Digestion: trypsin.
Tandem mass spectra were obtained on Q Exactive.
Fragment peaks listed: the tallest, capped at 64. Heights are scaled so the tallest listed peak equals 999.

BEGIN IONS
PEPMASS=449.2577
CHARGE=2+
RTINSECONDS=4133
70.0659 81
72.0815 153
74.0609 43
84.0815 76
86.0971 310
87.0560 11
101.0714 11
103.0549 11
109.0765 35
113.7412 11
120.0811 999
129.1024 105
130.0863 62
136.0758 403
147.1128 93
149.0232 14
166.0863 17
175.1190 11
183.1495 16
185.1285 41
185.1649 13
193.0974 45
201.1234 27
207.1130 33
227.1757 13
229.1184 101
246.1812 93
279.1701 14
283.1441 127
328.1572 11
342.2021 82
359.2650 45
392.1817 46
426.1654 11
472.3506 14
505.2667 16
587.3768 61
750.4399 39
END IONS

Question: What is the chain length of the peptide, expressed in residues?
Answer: A total of 7 residues.

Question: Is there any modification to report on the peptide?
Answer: Negative.

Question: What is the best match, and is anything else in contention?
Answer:
- FYDILVK (confidence 99%)

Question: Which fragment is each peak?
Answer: 72.0815 Imm-V; 84.0815 Imm-K-NH3; 86.0971 Imm-L/I; 120.0811 Imm-F; 129.1024 y(1)-H2O; 130.0863 y(1)-NH3; 136.0758 Imm-Y; 147.1128 y(1); 201.1234 DI-CO internal; 227.1757 IL internal; 229.1184 DI internal; 246.1812 y(2); 283.1441 a(2); 342.2021 DIL internal; 359.2650 y(3); 392.1817 YDI internal; 426.1654 b(3); 472.3506 y(4); 505.2667 YDIL internal; 587.3768 y(5); 750.4399 y(6)

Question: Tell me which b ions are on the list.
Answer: b3.

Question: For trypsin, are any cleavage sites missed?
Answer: No missed cleavages.

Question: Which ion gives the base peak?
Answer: The signal at m/z 120.0811 corresponds to Imm-F, namely the immonium ion of phenylalanine.

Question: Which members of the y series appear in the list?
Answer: y1, y2, y3, y4, y5 and y6.